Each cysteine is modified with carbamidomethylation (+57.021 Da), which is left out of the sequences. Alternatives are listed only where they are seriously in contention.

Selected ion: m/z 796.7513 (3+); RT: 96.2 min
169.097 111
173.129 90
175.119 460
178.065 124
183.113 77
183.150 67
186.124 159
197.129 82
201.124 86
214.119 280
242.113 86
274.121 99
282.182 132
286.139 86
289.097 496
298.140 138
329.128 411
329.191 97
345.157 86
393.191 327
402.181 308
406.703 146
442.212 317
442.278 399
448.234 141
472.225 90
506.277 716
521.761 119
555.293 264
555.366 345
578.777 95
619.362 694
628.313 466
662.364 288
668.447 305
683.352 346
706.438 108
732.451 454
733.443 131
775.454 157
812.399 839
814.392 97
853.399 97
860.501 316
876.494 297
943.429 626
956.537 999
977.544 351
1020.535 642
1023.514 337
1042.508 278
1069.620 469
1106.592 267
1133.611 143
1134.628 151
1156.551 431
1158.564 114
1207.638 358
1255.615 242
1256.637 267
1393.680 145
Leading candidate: CPALLQEMVNVICQLIIM[Oxidation]AR
Chance of being right: 95%
Mods: oxidation on M18
Elemental formula: C102H178N28O29S4
Calculated monoisotopic mass: 2387.2197 Da
Explained intensity: 70%
Bonds covered: 16 of 19
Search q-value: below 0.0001
Species: Mus musculus
Ion assignments:
PA internal: 169.097
y1: 175.119
VN-28 internal: 186.124
VN internal: 214.119
IC internal: 274.121
PAL internal: 282.182
CQ internal: 289.097
b3: 329.128
y3-64: 329.191
MVN internal: 345.157
y3: 393.191
ICQ internal: 402.181
b4: 442.212
y4-64: 442.278
y4: 506.277
b5: 555.293
y5-64: 555.366
y5: 619.362
y6-64: 668.447
b6: 683.352
y6: 732.451
b7: 812.399
y7: 860.501
b8: 943.429
y8-64: 956.537
y8: 1020.535
b9: 1042.508
y9-64: 1069.620
y9: 1133.611
b10: 1156.551
b11: 1255.615

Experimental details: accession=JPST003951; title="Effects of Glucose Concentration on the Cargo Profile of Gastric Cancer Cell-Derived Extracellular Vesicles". The sample was taken from Mus musculus. EVs isolated from conditioned media of GAN-KP cells; proteins analysed by LC-MS/MS on a Q Exactive and searched against SwissProt Mus musculus. Digestion protease: trypsin. Instrument | Q Exactive.